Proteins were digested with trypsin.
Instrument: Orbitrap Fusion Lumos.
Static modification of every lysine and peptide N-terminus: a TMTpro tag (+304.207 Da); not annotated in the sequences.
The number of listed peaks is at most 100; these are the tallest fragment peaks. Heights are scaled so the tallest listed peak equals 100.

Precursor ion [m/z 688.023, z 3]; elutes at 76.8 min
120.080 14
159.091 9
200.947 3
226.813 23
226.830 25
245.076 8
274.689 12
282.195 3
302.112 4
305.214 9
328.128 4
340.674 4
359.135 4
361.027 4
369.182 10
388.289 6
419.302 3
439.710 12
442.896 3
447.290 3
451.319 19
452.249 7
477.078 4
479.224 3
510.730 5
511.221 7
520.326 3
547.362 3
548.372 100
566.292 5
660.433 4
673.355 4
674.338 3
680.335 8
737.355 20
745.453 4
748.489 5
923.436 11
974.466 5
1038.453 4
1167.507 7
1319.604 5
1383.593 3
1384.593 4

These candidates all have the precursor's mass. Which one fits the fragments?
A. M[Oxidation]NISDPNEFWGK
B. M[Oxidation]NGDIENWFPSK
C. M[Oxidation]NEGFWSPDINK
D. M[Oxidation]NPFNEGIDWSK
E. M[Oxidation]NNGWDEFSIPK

Candidate E.

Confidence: confident, 99%
What each peak is: imm(F) (120.080); imm(W) (159.091); DE internal (245.076); y2++ (274.689); WD internal (302.112); whole tag (305.214); GWD internal (359.135); y1 (451.319); b1 (452.249); y2 (548.372); b2 (566.292); b4-CH4SO (673.355); b3 (680.335); b4 (737.355); y4 (748.489); b5 (923.436); b6-CH4SO (974.466); b6 (1038.453); b7 (1167.507); b9-H2O (1383.593); b9-H2O isotope (1384.593)